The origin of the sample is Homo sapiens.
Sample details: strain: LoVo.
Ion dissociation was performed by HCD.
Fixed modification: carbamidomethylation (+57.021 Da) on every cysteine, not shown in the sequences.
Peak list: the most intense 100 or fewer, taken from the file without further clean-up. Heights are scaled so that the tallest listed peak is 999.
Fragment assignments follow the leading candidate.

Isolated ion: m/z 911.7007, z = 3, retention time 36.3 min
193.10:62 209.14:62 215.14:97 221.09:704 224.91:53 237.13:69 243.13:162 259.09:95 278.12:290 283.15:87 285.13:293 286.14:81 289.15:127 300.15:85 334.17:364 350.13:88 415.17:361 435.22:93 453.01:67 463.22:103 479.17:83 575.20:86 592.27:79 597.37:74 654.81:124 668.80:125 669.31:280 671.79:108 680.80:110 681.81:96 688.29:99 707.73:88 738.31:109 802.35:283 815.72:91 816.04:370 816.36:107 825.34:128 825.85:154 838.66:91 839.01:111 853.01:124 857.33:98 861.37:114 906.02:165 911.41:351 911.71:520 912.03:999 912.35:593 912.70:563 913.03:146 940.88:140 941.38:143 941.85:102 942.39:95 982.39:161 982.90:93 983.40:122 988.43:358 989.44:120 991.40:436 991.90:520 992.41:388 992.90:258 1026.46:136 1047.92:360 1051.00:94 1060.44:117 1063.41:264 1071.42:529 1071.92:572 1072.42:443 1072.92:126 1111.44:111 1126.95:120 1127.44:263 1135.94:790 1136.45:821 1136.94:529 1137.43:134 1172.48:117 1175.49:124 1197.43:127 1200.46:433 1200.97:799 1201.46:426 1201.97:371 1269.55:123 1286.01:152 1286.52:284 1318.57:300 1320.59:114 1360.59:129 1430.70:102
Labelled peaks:
193.10: a2
209.14: int HV-CO
215.14: int LE-CO
221.09: b2
237.13: int HV
243.13: int LE
259.09: int EE
278.12: y2
300.15: int GLE
334.17: b3
415.17: y3
435.22: a4
463.22: b4
671.79: y11-H2O++
680.80: y11++
688.29: y5
738.31: y12++
825.34: y14++
825.85: y14++ isotope
906.02: prec-NH3+++
940.88: y16++
941.38: y16++ isotope
982.39: y17-H2O++
991.40: y17++
991.90: y17++ isotope
992.41: y17++ 2nd isotope
1060.44: y8
1071.42: y18++
1071.92: y18++ isotope
1072.42: y18++ 2nd isotope
1072.92: y18++ 3rd isotope
1127.44: y19-NH3++
1135.94: y19++
1136.45: y19++ isotope
1200.46: y20++
1200.97: y20++ isotope
1201.46: y20++ 2nd isotope
1201.97: y20++ 3rd isotope
1360.59: y11
Top hit: YGLEECTCASSDGKDDKELCHVC [confident]
PTMs: only the fixed ones; Molecular formula: C108H169N31O44S4; Calculated mass: 2732.0823 Da; Intensity explained: 51%; Bonds covered: 13 of 22; Protein: Disintegrin and metalloproteinase domain-containing protein 10 (ADAM10, O14672); Order taken from the database: Y1-G2, C8-A9, G13-D15, D16-E18, L19-C20, V22-C23